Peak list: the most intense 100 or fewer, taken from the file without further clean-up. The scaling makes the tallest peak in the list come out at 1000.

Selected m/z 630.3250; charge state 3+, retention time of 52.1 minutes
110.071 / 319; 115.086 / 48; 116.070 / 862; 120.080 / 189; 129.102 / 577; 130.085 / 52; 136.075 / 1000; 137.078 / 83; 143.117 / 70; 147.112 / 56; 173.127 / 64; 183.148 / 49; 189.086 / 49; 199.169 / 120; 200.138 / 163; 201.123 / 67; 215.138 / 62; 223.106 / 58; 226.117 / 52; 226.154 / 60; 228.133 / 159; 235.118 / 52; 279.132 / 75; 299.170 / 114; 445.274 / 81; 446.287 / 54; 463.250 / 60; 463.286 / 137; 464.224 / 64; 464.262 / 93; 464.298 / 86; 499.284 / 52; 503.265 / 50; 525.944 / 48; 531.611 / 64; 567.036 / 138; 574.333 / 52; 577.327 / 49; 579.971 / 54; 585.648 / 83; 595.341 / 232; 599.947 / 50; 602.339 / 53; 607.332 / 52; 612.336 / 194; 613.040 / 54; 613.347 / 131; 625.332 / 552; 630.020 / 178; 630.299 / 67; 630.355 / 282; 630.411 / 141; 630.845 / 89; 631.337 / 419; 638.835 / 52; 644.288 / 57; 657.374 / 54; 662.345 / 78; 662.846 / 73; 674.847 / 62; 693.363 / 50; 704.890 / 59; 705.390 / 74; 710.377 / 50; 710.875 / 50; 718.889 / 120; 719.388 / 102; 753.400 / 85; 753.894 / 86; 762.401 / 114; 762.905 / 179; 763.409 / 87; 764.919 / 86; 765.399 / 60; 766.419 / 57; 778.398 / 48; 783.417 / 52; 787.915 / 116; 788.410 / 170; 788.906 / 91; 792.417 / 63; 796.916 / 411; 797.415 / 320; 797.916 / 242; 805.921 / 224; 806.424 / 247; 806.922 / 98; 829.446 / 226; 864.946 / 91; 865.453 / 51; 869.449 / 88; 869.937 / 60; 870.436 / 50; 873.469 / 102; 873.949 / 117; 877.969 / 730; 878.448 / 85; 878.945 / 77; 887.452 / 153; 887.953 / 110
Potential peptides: {"NLAKFHVDRNQLSSYP": 0.99}
Mods: none | Chemical formula: C84H129N25O25 | Calculated mass: 1887.9591 Da | Mass error: -3.2 ppm | Backbone bonds with an ion: 9 of 15 | Species: Homo sapiens | Residues the ladder does not order: N1-L2, K4-F5, H6-D8, R9-Q11
Ion assignments: 136.075 is immonium Y, 116.070 is y1, 796.916 is b14-H2O²⁺, 797.415 is b14-H2O²⁺ isotope, 110.071 is immonium H, 806.424 is b14²⁺ isotope, 797.916 is b14-H2O²⁺ 2nd isotope, 805.921 is b14²⁺, 120.080 is immonium F, 762.905 is b13²⁺ isotope, 200.138 is a2, 228.133 is b2, 887.452 is b15²⁺, 718.889 is b12²⁺, 299.170 is b3, 762.401 is b13²⁺, 887.953 is b15²⁺ isotope, 719.388 is b12²⁺ isotope, 806.922 is b14²⁺ 2nd isotope, 763.409 is b13²⁺ 2nd isotope, 753.894 is b13-NH3²⁺, 878.448 is b15-H2O²⁺, 753.400 is b13-H2O²⁺, 137.078 is immonium Y isotope, 662.345 is b11²⁺, 878.945 is b15-H2O²⁺ isotope, 279.132 is y2, 662.846 is b11²⁺ isotope, 463.250 is b8²⁺, 574.333 is b5, 710.875 is b12-NH3²⁺ isotope, 710.377 is b12-NH3²⁺

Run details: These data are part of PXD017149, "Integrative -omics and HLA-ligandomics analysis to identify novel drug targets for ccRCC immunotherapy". Sample source (organism): Homo sapiens. Recorded for this sample: material: tumor tissue; clinical group: clear cell renal cell carcinoma; extract: HLA class II peptides (Tü39 and L243 immunoprecipitation). Digestion enzyme: none used. Which instrument and fragmentation? LTQ Orbitrap and HCD.